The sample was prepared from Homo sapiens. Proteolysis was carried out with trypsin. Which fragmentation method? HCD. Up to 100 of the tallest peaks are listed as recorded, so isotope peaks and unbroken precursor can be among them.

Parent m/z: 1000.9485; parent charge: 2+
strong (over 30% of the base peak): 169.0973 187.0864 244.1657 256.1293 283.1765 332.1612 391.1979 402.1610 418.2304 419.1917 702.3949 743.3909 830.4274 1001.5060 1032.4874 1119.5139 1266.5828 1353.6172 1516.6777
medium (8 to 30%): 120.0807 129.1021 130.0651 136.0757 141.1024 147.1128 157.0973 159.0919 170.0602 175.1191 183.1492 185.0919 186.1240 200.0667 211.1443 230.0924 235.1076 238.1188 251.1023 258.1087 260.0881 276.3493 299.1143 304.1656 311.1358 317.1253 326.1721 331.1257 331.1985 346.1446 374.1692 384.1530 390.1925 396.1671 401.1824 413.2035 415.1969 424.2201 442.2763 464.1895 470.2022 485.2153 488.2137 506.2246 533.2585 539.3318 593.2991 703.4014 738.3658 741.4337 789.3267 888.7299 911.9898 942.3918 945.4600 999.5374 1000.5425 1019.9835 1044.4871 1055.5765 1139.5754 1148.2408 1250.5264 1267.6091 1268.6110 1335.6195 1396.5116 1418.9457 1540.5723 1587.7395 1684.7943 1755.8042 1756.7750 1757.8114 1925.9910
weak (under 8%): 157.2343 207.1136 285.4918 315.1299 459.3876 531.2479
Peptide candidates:
* (carb)-WSPAYSFSSDSPLDSSPK	99%
Share of listed intensity explained: 54%
Bonds covered: 15 of 17
Source protein: Diacylglycerol lipase-beta (DAGLB, Q8NCG7)
Protein positions: 569-586
Taxon: Homo sapiens
Explained peaks:
147.1128,y1
244.1657,y2
331.1985,y3
418.2304,y4
533.2585,y5
743.3909,y7
830.4274,y8
945.4600,y9
1032.4874,y10
1119.5139,y11
1266.5828,y12
1353.6172,y13
1516.6777,y14
230.0924,b1
317.1253,b2
485.2153,b4
129.1021,y1-H2O
1335.6195,y13-H2O
299.1143,b2-H2O
396.1671,b3-H2O
141.1024,internal-PA-CO
157.0973,internal-SP-CO
169.0973,internal-PA
183.1492,internal-PL-CO
185.0919,internal-SP
207.1136,internal-AY-CO
211.1443,internal-PL
235.1076,internal-AY
238.1188,internal-SPA-H2O
251.1023,internal-YS
256.1293,internal-SPA
326.1721,internal-PLD
332.1612,internal-PAY
413.2035,internal-DSPL
419.1917,internal-SPAY
120.0807,immonium F
136.0757,immonium Y
159.0919,immonium W